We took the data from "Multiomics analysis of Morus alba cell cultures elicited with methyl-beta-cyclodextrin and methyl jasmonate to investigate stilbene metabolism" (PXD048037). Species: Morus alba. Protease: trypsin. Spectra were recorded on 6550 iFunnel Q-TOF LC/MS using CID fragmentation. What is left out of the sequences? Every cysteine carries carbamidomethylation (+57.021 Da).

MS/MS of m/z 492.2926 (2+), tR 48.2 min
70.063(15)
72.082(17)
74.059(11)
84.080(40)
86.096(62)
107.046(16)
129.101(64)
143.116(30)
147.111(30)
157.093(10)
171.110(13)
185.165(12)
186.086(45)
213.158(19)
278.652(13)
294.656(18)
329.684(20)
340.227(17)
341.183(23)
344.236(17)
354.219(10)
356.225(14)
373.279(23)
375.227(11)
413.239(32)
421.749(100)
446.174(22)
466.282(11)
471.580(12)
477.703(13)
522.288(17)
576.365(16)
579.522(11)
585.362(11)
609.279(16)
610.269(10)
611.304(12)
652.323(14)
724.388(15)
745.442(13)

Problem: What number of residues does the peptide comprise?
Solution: A total of 8 residues.

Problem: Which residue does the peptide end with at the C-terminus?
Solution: K, lysine.

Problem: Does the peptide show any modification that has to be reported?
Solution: Yes. To report: formylation on the N-terminus.

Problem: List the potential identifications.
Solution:
1. (fo)-IPDKEILK, probability 85%

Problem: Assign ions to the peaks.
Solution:
147.11	y1
373.28	y3
745.44	y6
421.75	y7++
611.30	b5
724.39	b6
129.10	y1-H2O
413.24	y7-NH3++
70.06	imm(P)
84.08	imm(K-NH3)
86.10	imm(L/I)

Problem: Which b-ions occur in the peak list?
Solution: b5 and b6.